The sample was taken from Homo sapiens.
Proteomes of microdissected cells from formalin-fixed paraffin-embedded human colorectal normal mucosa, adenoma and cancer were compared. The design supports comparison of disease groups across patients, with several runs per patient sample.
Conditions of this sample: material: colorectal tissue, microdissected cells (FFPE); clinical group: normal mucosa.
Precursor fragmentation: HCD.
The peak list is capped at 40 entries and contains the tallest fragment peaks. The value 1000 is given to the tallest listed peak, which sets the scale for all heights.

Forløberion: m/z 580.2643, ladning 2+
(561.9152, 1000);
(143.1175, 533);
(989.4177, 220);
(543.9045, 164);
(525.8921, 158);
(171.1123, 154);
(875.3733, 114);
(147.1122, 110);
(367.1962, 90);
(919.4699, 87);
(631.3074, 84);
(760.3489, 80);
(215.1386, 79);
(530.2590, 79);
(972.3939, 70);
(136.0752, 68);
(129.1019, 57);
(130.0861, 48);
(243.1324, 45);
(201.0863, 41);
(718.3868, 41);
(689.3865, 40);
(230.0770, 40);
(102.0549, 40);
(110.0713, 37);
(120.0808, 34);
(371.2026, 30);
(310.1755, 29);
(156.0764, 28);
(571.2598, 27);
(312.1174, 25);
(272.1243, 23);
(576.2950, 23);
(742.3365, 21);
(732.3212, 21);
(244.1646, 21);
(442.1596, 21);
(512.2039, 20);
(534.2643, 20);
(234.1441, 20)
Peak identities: 102.0549 = immonium E, 129.1019 = y1-H2O, 130.0861 = y1-NH3, 136.0752 = immonium Y, 143.1175 = a2, 147.1122 = y1, 171.1123 = b2, 230.0770 = int ND, 310.1755 = y2, 367.1962 = y3, 530.2590 = y4, 571.2598 = prec-H2O++, 631.3074 = y5, 742.3365 = y6-H2O, 760.3489 = y6, 875.3733 = y7, 972.3939 = y8-NH3, 989.4177 = y8
Assignment: GLNDETYGYK (0.99)
PTMs: none
Elemental formula: C51H74N12O19
Monoisotopic mass: 1158.5193 Da
Backbone bonds with an ion: 8 of 9
From protein: Sodium/potassium-transporting ATPase subunit beta-1 (ATP1B1, P05026)
Protein positions: 161-170
Measured neutral mass: 1158.514 Da
Residues whose order the peaks leave open: G1-L2